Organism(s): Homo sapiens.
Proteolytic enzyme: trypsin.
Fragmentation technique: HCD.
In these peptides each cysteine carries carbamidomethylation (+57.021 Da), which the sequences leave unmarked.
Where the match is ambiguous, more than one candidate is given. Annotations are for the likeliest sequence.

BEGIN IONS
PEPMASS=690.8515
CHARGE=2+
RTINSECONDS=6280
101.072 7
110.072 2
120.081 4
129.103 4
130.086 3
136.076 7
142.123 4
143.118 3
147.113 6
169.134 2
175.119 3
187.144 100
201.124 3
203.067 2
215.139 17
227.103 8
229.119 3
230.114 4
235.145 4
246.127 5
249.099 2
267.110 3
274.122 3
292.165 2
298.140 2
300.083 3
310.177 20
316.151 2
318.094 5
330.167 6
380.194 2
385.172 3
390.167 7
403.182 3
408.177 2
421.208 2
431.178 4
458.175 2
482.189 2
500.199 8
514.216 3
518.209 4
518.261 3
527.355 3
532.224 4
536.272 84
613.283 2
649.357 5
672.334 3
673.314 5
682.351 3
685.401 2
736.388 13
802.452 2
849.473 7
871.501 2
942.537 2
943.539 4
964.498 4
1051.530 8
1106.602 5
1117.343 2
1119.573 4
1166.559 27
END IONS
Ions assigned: 147.113: y(1) +K, 310.177: y(2) +Y, 536.272: y(4) +PE, 649.357: y(5) +I, 736.388: y(6) +S, 849.473: y(7) +I, 964.498: y(8) +D, 1051.530: y(9) +S, 1166.559: y(10) +N(deam), 215.139: b(2) +TI, 330.167: b(3) +N(deam), 532.224: b(5) +SD, 129.103: y(1)-H2O, 130.086: y(1)-NH3, 292.165: y(2)-H2O, 421.208: y(3)-H2O, 518.261: y(4)-H2O, 514.216: b(5)-H2O, 187.144: a(2), 201.124: int. IS, 203.067: int. N(deam)S, 227.103: int. PE, 229.119: int. IN(deam), 298.140: int. IN(deam)S-H2O, 300.083: int. N(deam)SD-H2O, 316.151: int. IN(deam)S, 318.094: int. N(deam)SD, 390.167: int. PEY, 403.182: int. SDIS, 431.178: int. IN(deam)SD, 136.076: Imm-Y
Best match: TIN(deam)SDISIPEYK, probability 99%
Molecular formula: C61H97N13O23
Calculated mass: 1379.6820 Da
Mass error: +4.6 ppm
Matched intensity: 77%
Organism: Homo sapiens
Precursor neutral mass: 1379.688 Da
Order taken from the database: T1-I2, P9-E10